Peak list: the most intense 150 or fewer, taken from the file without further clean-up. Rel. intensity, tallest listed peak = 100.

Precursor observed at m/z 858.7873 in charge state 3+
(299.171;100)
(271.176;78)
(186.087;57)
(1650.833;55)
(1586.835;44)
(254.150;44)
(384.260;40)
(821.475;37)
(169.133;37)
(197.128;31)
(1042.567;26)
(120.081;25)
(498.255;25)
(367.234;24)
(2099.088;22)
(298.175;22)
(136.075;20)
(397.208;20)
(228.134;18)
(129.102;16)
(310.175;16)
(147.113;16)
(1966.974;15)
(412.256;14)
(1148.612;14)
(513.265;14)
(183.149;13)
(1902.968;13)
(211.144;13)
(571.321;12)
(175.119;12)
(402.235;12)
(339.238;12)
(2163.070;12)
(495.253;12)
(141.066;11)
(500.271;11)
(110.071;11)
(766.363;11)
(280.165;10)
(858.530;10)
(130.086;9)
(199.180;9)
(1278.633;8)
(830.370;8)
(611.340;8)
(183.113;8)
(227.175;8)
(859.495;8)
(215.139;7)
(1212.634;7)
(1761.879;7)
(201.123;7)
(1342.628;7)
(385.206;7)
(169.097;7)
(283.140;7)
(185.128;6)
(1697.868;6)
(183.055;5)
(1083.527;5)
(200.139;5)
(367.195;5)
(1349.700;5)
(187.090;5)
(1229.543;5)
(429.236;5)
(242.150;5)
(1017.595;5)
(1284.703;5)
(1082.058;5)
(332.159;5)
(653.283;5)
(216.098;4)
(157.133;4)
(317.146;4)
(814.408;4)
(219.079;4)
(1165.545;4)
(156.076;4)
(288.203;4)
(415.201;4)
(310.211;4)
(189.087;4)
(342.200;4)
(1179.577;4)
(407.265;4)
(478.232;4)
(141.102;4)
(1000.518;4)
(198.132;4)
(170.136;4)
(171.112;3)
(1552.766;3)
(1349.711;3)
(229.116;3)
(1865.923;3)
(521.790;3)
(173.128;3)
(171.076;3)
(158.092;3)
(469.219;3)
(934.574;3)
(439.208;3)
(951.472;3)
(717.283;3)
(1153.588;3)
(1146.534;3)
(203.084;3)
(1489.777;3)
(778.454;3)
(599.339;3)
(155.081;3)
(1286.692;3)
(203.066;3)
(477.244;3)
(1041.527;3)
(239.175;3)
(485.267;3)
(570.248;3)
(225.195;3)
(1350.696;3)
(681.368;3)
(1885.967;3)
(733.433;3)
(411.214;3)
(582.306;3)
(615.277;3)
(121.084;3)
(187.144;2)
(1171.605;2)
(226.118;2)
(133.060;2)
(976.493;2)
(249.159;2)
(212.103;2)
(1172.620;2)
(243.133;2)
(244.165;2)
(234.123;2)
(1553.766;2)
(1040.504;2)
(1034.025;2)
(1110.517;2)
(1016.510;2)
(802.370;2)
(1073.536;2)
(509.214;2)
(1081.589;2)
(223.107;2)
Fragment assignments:
110.071	immonium H
120.081	immonium F
121.084	immonium F isotope
129.102	y(1)-H2O
130.086	y(1)-NH3
136.075	immonium Y
147.113	y(1)
158.092	a(3)
186.087	b(3)
187.090	b(3) isotope
242.150	internal GAL
271.176	a(4)
280.165	internal PVT-H2O
283.140	internal QPG
298.175	internal PVT
299.171	b(4)
310.175	y(2)
310.211	internal LPV
317.146	internal TSQ
384.260	a(5)
385.206	internal PVTS
397.208	y(3)
402.235	y(7)-H2O(2+)
412.256	b(5)
439.208	internal PGFH
498.255	y(4)
513.265	internal PVTSQ
570.248	internal PGFHM
611.340	y(5)
717.283	internal PGFHMM(+15.99)
821.475	y(7)
1017.595	y(9)-CH4SO
1073.536	y(19)-NH3(2+)
1081.589	y(9)
1082.058	y(19)(2+)
1212.634	y(10)
1349.700	y(11)
1350.696	y(11) isotope
1489.777	y(13)-CH4SO
1586.835	y(14)-CH4SO
1650.833	y(14)
1761.879	y(15)-NH3
1865.923	y(16)
1902.968	y(17)-CH4SO
1966.974	y(17)
2099.088	y(19)-CH4SO
Best hit: GGALLPVTSQPGFHMM(+15.99)IPLLTSYK 60%; alternatively GGALLPVTSQPGFHM(+15.99)MIPLLTSYK 40%
The doubt is over which residue is modified.
Measured neutral mass: 2573.340 Da

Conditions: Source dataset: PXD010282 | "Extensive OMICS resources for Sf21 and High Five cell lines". Species in the dataset: Spodoptera frugiperda and Trichoplusia ni. Sample details: strain: Sf21; material: cells; extract: tryptic peptides, high pH reversed-phase prefractionated; method: MaxQuant Andromeda peak list, HCD FTMS. The digest was prepared with trypsin. Fragments with a clear isotope pattern were recalculated as singly charged ions.